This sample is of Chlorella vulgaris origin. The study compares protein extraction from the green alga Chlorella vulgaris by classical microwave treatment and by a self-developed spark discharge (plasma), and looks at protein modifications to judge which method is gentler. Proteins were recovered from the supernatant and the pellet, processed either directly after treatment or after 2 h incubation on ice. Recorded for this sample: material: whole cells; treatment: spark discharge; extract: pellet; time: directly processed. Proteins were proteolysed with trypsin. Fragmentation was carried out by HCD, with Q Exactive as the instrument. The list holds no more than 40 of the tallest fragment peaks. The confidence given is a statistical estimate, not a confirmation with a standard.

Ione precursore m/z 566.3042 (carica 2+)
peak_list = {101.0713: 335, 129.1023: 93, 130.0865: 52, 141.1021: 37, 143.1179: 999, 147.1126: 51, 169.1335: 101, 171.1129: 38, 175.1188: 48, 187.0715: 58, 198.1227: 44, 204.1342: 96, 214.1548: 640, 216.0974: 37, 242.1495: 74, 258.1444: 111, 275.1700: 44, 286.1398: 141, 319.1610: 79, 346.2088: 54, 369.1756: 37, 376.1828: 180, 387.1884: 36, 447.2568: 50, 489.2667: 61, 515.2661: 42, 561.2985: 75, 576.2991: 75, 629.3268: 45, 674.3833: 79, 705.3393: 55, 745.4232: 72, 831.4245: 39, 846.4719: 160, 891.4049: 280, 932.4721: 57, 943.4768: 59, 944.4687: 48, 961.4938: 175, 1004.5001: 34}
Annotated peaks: 147.1126 -> y1 +K; 275.1700 -> y2 +Q; 346.2088 -> y3 +A; 447.2568 -> y4 +T; 561.2985 -> y5 +N; 674.3833 -> y6 +L; 745.4232 -> y7 +A; 846.4719 -> y8 +T; 961.4938 -> y9 +D; 171.1129 -> b1 +[Carbamidomethyl]-I; 286.1398 -> b2 +D; 387.1884 -> b3 +T; 129.1023 -> y1-H2O; 130.0865 -> y1-NH3; 943.4768 -> y9-H2O; 944.4687 -> y9-NH3; 369.1756 -> b3-H2O; 143.1179 -> a1; 258.1444 -> a2; 216.0974 -> NT internal; 101.0713 -> Q immonium
Top candidate: [Carbamidomethyl]-IDTALNTAQK
Certainty: likely
Neutral mass: 1130.594 Da